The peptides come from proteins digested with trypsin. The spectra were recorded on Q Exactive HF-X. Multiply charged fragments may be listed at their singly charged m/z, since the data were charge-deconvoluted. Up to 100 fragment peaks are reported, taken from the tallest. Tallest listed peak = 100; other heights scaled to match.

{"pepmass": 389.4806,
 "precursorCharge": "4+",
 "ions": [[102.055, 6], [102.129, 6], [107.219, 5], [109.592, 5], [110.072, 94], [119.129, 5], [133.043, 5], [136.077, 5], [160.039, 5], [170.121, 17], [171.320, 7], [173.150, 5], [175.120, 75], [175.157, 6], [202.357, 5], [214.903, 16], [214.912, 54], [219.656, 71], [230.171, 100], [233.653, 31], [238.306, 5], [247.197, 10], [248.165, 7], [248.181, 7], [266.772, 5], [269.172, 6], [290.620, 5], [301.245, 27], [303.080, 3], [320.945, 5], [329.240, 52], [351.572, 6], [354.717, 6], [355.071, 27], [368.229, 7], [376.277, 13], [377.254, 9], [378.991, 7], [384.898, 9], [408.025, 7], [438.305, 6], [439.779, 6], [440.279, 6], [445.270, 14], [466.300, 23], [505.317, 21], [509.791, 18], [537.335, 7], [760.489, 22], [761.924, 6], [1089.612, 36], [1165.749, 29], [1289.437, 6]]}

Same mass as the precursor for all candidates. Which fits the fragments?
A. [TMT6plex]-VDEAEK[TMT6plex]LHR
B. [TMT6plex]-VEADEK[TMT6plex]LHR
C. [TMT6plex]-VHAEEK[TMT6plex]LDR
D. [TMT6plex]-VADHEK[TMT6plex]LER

C = [TMT6plex]-VHAEEK[TMT6plex]LDR. Per candidate, the matched b and y ions number 2 for A, 2 for B, 11 for C and 2 for D.

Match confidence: 99%
Peak identities:
175.120,y1 +R
760.489,y4 +K[TMT6plex]LD
445.270,y5²⁺ +E
509.791,y6²⁺ +E
1089.612,y7 +A
329.240,b1 +[TMT6plex]-V
466.300,b2 +H
233.653,b2²⁺
537.335,b3 +A
269.172,b3²⁺
384.898,b6³⁺ +EEK[TMT6plex]
301.245,a1
438.305,a2
102.055,imm E
110.072,imm H
230.171,tag ion